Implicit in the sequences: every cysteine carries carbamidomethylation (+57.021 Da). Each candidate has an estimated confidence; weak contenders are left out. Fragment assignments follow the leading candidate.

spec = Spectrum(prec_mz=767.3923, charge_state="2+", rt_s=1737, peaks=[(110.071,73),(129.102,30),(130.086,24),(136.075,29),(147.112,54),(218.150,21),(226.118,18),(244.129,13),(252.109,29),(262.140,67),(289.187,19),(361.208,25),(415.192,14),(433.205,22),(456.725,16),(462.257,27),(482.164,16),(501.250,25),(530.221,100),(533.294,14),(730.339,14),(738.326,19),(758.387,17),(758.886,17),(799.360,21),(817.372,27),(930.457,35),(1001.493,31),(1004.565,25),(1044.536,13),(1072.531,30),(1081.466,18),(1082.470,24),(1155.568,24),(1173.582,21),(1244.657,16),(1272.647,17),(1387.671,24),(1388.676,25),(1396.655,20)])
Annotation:
  147.112 y1 +K
  262.140 y2 +D
  361.208 y3 +V
  462.257 y4 +T
  533.294 y5 +A
  1004.565 y10
  415.192 b3 +REE
  530.221 b4 +N[+0.9840]
  730.339 b6 +SI
  817.372 b7 +S
  930.457 b8 +L
  1001.493 b9 +A
  501.250 b9^2
  1072.531 b10 +A
  1173.582 b11 +T
  1272.647 b12 +V
  1387.671 b13 +D
  129.102 y1-18
  130.086 y1-17
  244.129 y2-18
  799.360 b7-18
  456.725 b8-18^2
  1155.568 b11-18
  1044.536 a10
  1244.657 a12
  758.387 precursor-18^2
  758.886 precursor-17^2
  1388.676 b13 M+1
Call: REEN[+0.9840]SISLAATVDK
How sure: very high, 99%
PTMs: deamidation on N4
Monoisotopic mass: 1532.7682 Da
Mass error: +1.2 ppm
Measured neutral mass: 1532.770 Da

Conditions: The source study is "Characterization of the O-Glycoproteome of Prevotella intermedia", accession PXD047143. The biological source of the sample is Prevotella intermedia ATCC 25611 = DSM 20706. Experimental condition: strain: ATCC 25611. Enzyme: trypsin. Measured on Orbitrap Fusion Lumos.